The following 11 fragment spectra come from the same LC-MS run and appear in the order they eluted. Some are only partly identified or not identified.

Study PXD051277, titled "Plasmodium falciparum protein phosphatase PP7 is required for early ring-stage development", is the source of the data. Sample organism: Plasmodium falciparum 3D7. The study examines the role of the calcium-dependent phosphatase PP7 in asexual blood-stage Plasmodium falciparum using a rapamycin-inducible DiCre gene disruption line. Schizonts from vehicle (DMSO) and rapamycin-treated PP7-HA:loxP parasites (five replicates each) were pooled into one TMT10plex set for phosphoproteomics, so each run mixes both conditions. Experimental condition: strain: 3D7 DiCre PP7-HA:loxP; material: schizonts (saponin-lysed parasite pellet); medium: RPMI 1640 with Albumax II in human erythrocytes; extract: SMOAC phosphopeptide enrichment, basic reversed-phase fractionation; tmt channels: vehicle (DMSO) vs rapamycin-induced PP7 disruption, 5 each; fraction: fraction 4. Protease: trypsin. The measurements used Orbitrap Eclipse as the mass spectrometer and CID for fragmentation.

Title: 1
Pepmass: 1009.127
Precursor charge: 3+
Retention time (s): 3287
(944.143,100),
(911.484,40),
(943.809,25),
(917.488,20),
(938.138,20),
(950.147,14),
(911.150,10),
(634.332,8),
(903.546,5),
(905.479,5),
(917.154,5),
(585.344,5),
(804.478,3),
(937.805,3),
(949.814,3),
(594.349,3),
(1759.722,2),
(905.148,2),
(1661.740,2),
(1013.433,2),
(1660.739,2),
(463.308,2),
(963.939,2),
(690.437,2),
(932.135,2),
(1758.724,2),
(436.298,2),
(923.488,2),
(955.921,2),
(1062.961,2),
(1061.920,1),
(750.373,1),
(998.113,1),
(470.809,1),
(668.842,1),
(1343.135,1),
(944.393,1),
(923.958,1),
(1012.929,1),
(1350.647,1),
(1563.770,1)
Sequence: (tmt)-GRK(tmt)AS(ph)NDS(ph)YENS(ph)DVNGAVSK(tmt)
Conf.: fairly high
PTMs: a TMT 6/10/11-plex tag on the N-terminus, a TMT 6/10/11-plex tag on K3, phosphorylation on S5, phosphorylation on S8, phosphorylation on S12 and a TMT 6/10/11-plex tag on K20
Formula: C108[13C]12H199N31[15N]3O50P3
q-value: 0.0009
Protein match: DnaJ protein, putative (PF3D7_0823800, Q8IB72)
Fragment annotation:
b4²⁺: 436.298
y2: 463.308
b5-H3PO4²⁺: 470.809
b7-H3PO4²⁺: 585.344
b7²⁺: 634.332
b8-H3PO4²⁺: 668.842
y5: 690.437
b9-H3PO4²⁺: 750.373
y6: 804.478
y7: 903.546
b13-H3PO4²⁺: 1012.929
b13-H3PO4²⁺ isotope: 1013.433
b13²⁺: 1061.920
y13-H3PO4: 1660.739
y13-H3PO4 isotope: 1661.740
y13: 1758.724
y13 isotope: 1759.722

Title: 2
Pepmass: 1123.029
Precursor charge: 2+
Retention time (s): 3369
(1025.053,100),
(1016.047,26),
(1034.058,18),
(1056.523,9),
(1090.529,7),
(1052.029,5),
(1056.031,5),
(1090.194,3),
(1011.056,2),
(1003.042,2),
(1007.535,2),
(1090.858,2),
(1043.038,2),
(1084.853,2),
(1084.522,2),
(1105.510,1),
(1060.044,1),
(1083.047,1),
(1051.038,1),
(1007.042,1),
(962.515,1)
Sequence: (tmt)-ELNYVNS(ph)RSNS(ph)NTK(tmt) isolated at M+1
Conf.: very low
Competing matches: (tmt)-ELNYVNSRS(ph)NS(ph)NTK(tmt) isolated at M+1 [very low]; (tmt)-ELNYVNS(ph)RS(ph)NSNTK(tmt) isolated at M+1 [very low]; (tmt)-ELNYVNS(ph)RSNSNT(ph)K(tmt) isolated at M+1 [very low]
Too few site-determining ions to place the modification firmly.
Fragment annotation, assuming the first:
b6: 962.515

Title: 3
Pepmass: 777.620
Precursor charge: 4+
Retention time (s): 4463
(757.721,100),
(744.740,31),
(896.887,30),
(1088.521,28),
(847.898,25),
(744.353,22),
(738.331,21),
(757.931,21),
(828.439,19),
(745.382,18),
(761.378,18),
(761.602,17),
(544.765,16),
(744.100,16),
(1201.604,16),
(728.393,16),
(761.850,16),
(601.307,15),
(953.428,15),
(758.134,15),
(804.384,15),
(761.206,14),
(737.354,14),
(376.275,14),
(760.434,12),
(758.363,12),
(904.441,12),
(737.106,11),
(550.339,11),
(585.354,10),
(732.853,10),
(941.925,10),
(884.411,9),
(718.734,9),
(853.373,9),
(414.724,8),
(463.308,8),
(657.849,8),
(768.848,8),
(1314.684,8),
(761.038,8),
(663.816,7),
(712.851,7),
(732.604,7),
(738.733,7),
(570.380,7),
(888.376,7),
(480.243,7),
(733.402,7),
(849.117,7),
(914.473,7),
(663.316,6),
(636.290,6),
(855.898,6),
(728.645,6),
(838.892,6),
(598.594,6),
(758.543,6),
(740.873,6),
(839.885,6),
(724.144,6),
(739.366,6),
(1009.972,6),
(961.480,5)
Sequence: (tmt)-NQINEMEIISNS(ph)VEENHDTHSK(tmt) isolated at M+1
Conf.: fairly high
PTMs: a TMT 6/10/11-plex tag on the N-terminus, phosphorylation on S12 and a TMT 6/10/11-plex tag on K22
Formula: C120[13C]8H207N34[15N]2O49PS
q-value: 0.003
Protein match: Uncharacterized protein (PF3D7_1248700, Q8I4U7)
Fragment annotation:
y1: 376.275
y2: 463.308
b3: 585.354
y9²⁺: 663.316
y9²⁺ isotope: 663.816
y10²⁺: 712.851
y12-H3PO4²⁺: 804.384
b5: 828.439
y13-H3PO4²⁺: 847.898
y12²⁺: 853.373
y13-NH3²⁺: 888.376
y13²⁺: 896.887
y14-H3PO4²⁺: 904.441
y14²⁺: 953.428
y15²⁺: 1009.972
b7: 1088.521
b8: 1201.604
b9: 1314.684

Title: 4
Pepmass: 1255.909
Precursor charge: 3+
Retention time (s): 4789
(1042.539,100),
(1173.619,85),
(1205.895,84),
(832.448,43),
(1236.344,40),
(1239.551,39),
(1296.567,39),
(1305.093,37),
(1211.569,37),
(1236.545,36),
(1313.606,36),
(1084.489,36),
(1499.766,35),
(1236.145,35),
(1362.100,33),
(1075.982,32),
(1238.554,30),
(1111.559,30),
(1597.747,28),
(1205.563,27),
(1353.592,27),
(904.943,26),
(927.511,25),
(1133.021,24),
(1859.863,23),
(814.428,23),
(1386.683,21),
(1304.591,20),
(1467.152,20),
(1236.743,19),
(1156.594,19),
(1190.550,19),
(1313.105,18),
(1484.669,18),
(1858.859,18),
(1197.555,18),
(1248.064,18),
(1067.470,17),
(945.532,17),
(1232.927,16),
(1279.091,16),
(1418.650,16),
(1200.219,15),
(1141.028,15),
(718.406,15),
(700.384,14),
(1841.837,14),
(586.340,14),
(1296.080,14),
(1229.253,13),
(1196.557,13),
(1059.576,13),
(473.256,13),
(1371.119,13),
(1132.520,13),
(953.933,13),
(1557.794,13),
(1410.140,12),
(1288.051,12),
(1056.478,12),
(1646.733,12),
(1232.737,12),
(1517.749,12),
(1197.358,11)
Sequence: (tmt)-NEINNLDS(ph)FQIGHDNNNNNDNNINNNNK(tmt) isolated at M+1
Conf.: high
PTMs: a TMT 6/10/11-plex tag on the N-terminus, phosphorylation on S8 and a TMT 6/10/11-plex tag on K28
Formula: C144[13C]8H237N48[15N]2O60P
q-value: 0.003
Protein match: Putative histone-lysine N-methyltransferase 1 (SET1, C6KTD2)
Fragment annotation:
b2: 473.256
b3: 586.340
b4: 700.384
y4: 718.406
b5: 814.428
y5: 832.448
b14-H3PO4²⁺: 904.943
b6: 927.511
y6: 945.532
b14²⁺: 953.933
b7: 1042.539
y7: 1059.576
y17-NH3²⁺: 1075.982
y17²⁺: 1084.489
b8-H3PO4: 1111.559
y18-NH3²⁺: 1132.520
b18-H3PO4²⁺: 1133.021
y18²⁺: 1141.028
y8-NH3: 1156.594
y8: 1173.619
y19-NH3²⁺: 1196.557
b20-NH3²⁺: 1288.051
b21-H3PO4²⁺: 1304.591
b21-H3PO4²⁺ isotope: 1305.093
y21-H3PO4²⁺: 1313.105
y21-H3PO4²⁺ isotope: 1313.606
y21²⁺: 1362.100
b10-H3PO4: 1386.683
b23²⁺: 1467.152
b10: 1484.669
b11-H3PO4: 1499.766
b11: 1597.747
y26²⁺: 1646.733
y14-NH3: 1841.837
y14: 1858.859
y14 isotope: 1859.863

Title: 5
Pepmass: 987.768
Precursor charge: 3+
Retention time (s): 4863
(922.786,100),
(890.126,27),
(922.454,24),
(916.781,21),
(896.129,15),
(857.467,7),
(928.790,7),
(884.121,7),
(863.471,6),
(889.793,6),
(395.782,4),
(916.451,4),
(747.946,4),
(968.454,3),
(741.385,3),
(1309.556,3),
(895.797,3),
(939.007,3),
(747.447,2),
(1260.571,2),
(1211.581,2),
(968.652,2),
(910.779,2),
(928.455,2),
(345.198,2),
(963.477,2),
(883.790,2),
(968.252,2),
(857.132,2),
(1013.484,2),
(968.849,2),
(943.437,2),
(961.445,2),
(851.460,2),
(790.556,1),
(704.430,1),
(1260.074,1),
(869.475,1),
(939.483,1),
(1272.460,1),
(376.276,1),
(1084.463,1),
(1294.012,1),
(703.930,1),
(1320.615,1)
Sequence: (tmt)-DNRGS(ph)S(ph)NS(ph)T(ph)SNFIQNGK(tmt)K(tmt)
Conf.: very low
Competing matches: (tmt)-DNRGS(ph)S(ph)NS(ph)TS(ph)NFIQNGK(tmt)K(tmt) [very low]; (tmt)-DNRGS(ph)SNS(ph)T(ph)S(ph)NFIQNGK(tmt)K(tmt) [very low]; (tmt)-DNRGS(ph)S(ph)NST(ph)S(ph)NFIQNGK(tmt)K(tmt) [very low]
Too few site-determining ions to place the modification firmly.
Fragment annotation, assuming the first:
b1: 345.198
y1: 376.276
y3²⁺: 395.782
y8²⁺: 703.930
y8²⁺ isotope: 704.430
b5-H3PO4: 741.385
y9²⁺: 747.447
y9²⁺ isotope: 747.946
y3: 790.556
y17-H3PO4²⁺: 1260.074
y17-H3PO4²⁺ isotope: 1260.571

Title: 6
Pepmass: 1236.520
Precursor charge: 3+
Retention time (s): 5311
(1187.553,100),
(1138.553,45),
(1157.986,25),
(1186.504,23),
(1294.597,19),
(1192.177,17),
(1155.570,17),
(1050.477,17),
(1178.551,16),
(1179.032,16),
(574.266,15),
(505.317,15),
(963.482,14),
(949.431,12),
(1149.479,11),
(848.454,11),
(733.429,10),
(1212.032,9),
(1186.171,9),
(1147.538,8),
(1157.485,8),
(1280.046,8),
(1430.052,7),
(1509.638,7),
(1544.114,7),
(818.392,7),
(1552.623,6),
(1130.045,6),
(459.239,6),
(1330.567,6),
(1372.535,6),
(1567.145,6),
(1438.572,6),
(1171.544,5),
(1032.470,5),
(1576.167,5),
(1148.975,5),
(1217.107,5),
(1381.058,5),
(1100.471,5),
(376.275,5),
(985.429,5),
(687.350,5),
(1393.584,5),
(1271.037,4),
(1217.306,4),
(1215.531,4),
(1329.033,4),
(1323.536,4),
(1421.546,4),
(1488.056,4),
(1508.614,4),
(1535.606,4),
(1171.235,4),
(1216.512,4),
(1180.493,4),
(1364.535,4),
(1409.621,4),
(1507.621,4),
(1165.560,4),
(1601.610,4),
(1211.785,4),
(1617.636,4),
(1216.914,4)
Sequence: (tmt)-NDDIMMTPNNNHNNN(deam)TEDFS(ph)DDDLDEK(tmt) isolated at M+1
Conf.: very low
Competing matches: (tmt)-NDDIMMTPNNNHN(deam)NNTEDFS(ph)DDDLDEK(tmt) isolated at M+1 [very low]; (tmt)-NDDIMMTPNN(deam)NHNNNTEDFS(ph)DDDLDEK(tmt) isolated at M+1 [very low]; (tmt)-NDDIMMTPNNN(deam)HNNNTEDFS(ph)DDDLDEK(tmt) isolated at M+1 [very low]
Fragment annotation, assuming the first:
y1: 376.275
b2: 459.239
y2: 505.317
b3: 574.266
b4: 687.350
y4: 733.429
b5: 818.392
y5: 848.454
b6: 949.431
y6: 963.482
b15²⁺: 985.429
b7-H2O: 1032.470
b7: 1050.477
b17²⁺: 1100.471
b8: 1147.538
b18-H2O²⁺: 1148.975
b18-NH3²⁺: 1149.479
b18²⁺: 1157.986
y20-H3PO4²⁺: 1280.046
y9-H3PO4: 1294.597
b21-H3PO4²⁺: 1323.536
y20²⁺: 1329.033
y21-H3PO4²⁺: 1330.567
b21²⁺: 1372.535
b22-H3PO4²⁺: 1381.058
y10-H3PO4: 1409.621
b22-NH3²⁺: 1421.546
b22²⁺: 1430.052
b23-H3PO4²⁺: 1438.572
y10: 1507.621
y10 isotope: 1508.614
b24-NH3²⁺: 1535.606
b24²⁺: 1544.114
b25-H3PO4²⁺: 1552.623
y24²⁺: 1567.145
b25²⁺: 1601.610

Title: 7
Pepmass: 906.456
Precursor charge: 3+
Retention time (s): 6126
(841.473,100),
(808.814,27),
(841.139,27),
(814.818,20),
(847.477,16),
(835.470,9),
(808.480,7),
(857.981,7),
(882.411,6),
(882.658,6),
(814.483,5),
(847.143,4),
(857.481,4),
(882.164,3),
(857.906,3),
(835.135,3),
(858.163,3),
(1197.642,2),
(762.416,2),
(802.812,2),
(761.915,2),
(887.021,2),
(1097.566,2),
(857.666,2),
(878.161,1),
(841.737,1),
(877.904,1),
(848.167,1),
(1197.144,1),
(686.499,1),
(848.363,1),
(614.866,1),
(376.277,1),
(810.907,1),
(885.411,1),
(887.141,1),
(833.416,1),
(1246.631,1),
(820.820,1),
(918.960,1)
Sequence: (tmt)-K(tmt)VS(ph)EDT(ph)IVSAIQS(ph)ERK(tmt)
Conf.: very low
Competing matches: (tmt)-K(tmt)VS(ph)EDTIVS(ph)AIQS(ph)ERK(tmt) [very low]; (tmt)-K(tmt)VS(ph)EDT(ph)IVS(ph)AIQSERK(tmt) [very low]
Too few site-determining ions to place the modification firmly.
Fragment annotation, assuming the first:
y1: 376.277
y9-H3PO4²⁺: 614.866
b2: 686.499
y11-H3PO4²⁺: 761.915
y11-H3PO4²⁺ isotope: 762.416
y11²⁺: 810.907
b3-H2O: 835.470
b5: 1097.566

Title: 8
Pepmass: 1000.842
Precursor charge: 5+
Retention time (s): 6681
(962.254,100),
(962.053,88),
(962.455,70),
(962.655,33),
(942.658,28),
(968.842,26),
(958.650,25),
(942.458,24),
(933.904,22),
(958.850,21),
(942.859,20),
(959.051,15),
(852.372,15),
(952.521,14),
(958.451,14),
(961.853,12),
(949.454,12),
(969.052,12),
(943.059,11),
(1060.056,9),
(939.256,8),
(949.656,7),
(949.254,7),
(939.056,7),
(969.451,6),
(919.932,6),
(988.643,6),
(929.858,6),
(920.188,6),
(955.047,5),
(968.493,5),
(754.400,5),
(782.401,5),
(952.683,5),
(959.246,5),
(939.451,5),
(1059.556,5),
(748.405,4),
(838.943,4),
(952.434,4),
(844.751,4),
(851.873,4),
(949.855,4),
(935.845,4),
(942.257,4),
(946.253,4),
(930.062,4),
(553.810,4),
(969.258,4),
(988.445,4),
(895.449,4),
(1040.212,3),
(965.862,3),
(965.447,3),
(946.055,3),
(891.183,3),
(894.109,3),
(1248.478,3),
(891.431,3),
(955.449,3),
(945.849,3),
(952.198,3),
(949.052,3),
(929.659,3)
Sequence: (tmt)-K(tmt)SETSDINDDLINVDM(ox)HEFS(ph)NNEK(tmt)DES(ph)S(ph)DENEK(tmt)
Conf.: low
Fragment annotation:
b6²⁺: 553.810
y4: 748.405
b10²⁺: 782.401
b11²⁺: 838.943
b15²⁺: 1059.556
b15²⁺ isotope: 1060.056

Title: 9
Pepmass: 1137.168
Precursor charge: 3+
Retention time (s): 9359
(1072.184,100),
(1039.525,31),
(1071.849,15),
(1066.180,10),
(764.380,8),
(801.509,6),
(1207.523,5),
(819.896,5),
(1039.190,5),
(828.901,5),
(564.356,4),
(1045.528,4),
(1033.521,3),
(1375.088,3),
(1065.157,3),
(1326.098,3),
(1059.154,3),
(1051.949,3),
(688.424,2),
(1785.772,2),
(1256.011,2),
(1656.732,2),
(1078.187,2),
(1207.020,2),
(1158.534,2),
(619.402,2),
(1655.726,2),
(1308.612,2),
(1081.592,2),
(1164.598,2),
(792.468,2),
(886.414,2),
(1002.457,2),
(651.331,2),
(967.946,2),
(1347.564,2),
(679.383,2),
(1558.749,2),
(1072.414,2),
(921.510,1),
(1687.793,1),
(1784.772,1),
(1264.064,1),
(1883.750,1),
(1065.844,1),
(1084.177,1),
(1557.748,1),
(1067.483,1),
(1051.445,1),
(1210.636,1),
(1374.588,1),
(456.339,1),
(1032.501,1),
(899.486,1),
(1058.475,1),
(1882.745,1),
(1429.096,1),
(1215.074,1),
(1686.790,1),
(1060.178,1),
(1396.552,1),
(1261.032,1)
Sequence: (tmt)-LLYS(ph)IS(ph)LES(ph)YDEPEHNEELDSK(tmt)T
Conf.: fairly high
PTMs: a TMT 6/10/11-plex tag on the N-terminus, phosphorylation on S4, phosphorylation on S6, phosphorylation on S9 and a TMT 6/10/11-plex tag on K22
Formula: C134[13C]8H222N29[15N]2O59P3
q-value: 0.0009
Protein match: START domain-containing protein (PF3D7_0911100, Q8I341)
Fragment annotation:
b2: 456.339
y3: 564.356
b3: 619.402
y9²⁺: 651.331
y4: 679.383
b4-H3PO4: 688.424
y11²⁺: 764.380
y5: 792.468
b5-H3PO4: 801.509
y12-H2O²⁺: 819.896
y12²⁺: 828.901
y13²⁺: 886.414
b5: 899.486
y6: 921.510
y14²⁺: 967.946
y15-H3PO4²⁺: 1002.457
y7-NH3: 1033.521
y15²⁺: 1051.445
y15²⁺ isotope: 1051.949
b7-H3PO4: 1081.592
y8: 1164.598
y18-H3PO4²⁺: 1207.020
y18-H3PO4²⁺ isotope: 1207.523
b8-H3PO4: 1210.636
y18²⁺: 1256.011
b8: 1308.612
b20-H3PO4²⁺: 1374.588
b20-H3PO4²⁺ isotope: 1375.088
b11-H3PO4: 1655.726
b11-H3PO4 isotope: 1656.732
b12-H3PO4: 1784.772
b12-H3PO4 isotope: 1785.772
b12: 1882.745
b12 isotope: 1883.750

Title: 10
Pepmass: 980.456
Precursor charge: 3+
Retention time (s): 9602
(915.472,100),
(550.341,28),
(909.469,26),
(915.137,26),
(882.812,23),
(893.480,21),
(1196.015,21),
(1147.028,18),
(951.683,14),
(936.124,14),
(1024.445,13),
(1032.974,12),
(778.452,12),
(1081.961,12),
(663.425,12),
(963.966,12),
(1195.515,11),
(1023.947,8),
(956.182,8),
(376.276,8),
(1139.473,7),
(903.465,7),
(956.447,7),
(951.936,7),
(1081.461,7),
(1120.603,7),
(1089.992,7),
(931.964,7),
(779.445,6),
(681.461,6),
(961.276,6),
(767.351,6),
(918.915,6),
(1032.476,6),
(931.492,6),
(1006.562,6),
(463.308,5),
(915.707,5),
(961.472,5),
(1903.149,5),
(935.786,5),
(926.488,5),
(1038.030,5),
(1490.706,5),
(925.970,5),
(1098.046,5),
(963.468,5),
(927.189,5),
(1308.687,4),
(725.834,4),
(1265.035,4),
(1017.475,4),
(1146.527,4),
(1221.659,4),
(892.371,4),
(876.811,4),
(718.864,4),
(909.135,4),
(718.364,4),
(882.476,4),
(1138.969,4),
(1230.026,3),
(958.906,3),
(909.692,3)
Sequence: (tmt)-RIS(ph)IFS(ph)DLET(ph)STNIDDISSK(tmt)
Conf.: fairly high
PTMs: a TMT 6/10/11-plex tag on the N-terminus, phosphorylation on S3, phosphorylation on S6, phosphorylation on T10 and a TMT 6/10/11-plex tag on K20
Formula: C111[13C]8H200N27[15N]2O50P3
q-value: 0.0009
Protein match: Rhomboid-like protease (PF3D7_0506900, Q8I433)
Fragment annotation:
y1: 376.276
y2: 463.308
y3: 550.341
y4: 663.425
b4-H3PO4: 681.461
b9²⁺: 725.834
b10-H3PO4²⁺: 767.351
y5: 778.452
b4: 779.445
y6: 893.480
y7: 1006.562
b14²⁺: 1023.947
b14²⁺ isotope: 1024.445
b15-H3PO4²⁺: 1032.476
b15-H3PO4²⁺ isotope: 1032.974
b15²⁺: 1081.461
b15²⁺ isotope: 1081.961
b16-H3PO4²⁺: 1089.992
y8: 1120.603
b16²⁺: 1138.969
b16²⁺ isotope: 1139.473
b17-H3PO4²⁺: 1146.527
b17²⁺: 1195.515
b17²⁺ isotope: 1196.015
y9: 1221.659
b18-H2O²⁺: 1230.026
y10: 1308.687

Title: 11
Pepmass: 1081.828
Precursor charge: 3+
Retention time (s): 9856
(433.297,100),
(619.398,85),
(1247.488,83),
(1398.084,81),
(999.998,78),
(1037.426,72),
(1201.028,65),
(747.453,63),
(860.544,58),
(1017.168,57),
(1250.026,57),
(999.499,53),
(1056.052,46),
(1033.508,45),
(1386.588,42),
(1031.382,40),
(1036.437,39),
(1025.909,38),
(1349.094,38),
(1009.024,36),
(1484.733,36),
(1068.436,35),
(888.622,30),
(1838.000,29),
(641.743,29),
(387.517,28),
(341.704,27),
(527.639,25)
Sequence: (tmt)-DNNS(ph)NS(ph)IIANSQINS(ph)NDILQSVGK(tmt)
Conf.: low
Competing matches: (tmt)-DNNS(ph)NS(ph)IIANS(ph)QINSNDILQSVGK(tmt) [very low]
Too few site-determining ions to place the modification firmly.
Protein match: Copper-transporting ATPase (PF3D7_0904900, Q8I3A0)
Fragment annotation, assuming the first:
y2: 433.297
y4: 619.398
y5: 747.453
y6: 860.544
b7-H3PO4: 1036.437
b8: 1247.488